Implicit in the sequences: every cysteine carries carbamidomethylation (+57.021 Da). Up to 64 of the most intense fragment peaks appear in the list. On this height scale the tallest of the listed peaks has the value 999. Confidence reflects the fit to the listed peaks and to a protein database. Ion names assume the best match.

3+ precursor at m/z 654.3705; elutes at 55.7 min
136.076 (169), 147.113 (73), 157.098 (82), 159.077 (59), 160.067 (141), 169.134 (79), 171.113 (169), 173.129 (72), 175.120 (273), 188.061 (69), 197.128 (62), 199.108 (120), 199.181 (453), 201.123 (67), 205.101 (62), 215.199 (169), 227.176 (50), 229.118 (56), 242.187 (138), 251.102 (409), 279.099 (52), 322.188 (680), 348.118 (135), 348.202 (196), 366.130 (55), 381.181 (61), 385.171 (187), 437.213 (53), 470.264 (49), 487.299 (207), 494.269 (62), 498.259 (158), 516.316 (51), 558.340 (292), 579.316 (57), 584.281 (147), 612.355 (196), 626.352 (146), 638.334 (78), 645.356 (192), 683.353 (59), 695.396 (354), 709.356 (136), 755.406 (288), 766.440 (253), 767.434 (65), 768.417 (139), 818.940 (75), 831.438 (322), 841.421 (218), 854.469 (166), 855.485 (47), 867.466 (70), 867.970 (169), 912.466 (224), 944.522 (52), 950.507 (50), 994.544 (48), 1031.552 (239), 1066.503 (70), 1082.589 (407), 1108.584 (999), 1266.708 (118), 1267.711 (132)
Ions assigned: y1 at 175.12 | y5 at 487.30 | y6 at 558.34 | y7 at 695.40 | y7^2+ at 348.20 | y8 at 766.44 | y10 at 994.54 | b7 at 755.41 | b8 at 854.47 | b10 at 1082.59 | b12 at 1266.71 | internal IAH at 322.19 | internal DIAH at 437.21 | b12 isotope at 1267.71
Hits:
1) LRDIAGEVLDIAHAGLAAR | 99%
PTMs: none; Calculated monoisotopic mass: 1960.0854 Da; Explained intensity: 33%; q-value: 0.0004; Observed mass: 1960.090 Da

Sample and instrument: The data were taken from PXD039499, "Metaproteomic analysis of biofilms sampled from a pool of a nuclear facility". Recorded for this sample: organism: biofilm bacterial community (Sphingomonas, Caulobacter, Acidovorax); material: biofilm scraped from pool wall; setting: storage pool for radioactive materials in a nuclear facility. Proteins were digested with trypsin. Which instrument? Q Exactive HF.